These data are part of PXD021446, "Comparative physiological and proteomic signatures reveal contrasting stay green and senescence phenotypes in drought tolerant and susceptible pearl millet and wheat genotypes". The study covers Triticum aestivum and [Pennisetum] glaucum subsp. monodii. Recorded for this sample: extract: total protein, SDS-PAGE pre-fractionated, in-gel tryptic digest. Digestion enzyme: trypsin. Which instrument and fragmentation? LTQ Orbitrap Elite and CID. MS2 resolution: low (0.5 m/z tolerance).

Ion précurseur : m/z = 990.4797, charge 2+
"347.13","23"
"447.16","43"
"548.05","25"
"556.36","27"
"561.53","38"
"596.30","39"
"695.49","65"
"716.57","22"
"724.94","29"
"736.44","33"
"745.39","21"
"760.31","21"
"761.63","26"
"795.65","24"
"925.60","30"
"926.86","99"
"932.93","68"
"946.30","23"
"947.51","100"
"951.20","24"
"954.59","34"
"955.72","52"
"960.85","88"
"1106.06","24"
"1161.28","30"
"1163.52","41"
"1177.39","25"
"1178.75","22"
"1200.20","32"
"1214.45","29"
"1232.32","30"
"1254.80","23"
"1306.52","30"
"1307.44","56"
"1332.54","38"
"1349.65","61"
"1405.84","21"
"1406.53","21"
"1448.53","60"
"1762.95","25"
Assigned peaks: no assignments
Proposed peptide: none found
Neutral mass: 1978.945 Da